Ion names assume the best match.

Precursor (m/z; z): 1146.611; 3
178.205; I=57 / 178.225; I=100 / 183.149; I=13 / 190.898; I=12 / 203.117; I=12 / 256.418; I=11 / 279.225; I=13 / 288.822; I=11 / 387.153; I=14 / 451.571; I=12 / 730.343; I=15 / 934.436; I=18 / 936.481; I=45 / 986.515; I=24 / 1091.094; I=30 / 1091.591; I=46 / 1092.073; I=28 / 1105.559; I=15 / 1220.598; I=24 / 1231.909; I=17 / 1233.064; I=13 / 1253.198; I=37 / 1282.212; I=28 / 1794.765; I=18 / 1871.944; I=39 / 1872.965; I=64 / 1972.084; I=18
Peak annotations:
1105.559	y9
1220.598	y10
1871.944	y15
936.481	y15^2
1091.094	y18^2
730.343	b6
934.436	b8
387.153	int. QEE
1091.591	y18^2 M+1
Ranked matches:
#1 VMQEEIFGPILPIVPVK[GG]NVDEAINFINER [0.60]

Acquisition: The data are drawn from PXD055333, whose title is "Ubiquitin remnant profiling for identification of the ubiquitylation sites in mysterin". Sample source (organism): Homo sapiens. Digest: trypsin. Spectra were recorded on Orbitrap Fusion Lumos using HCD fragmentation.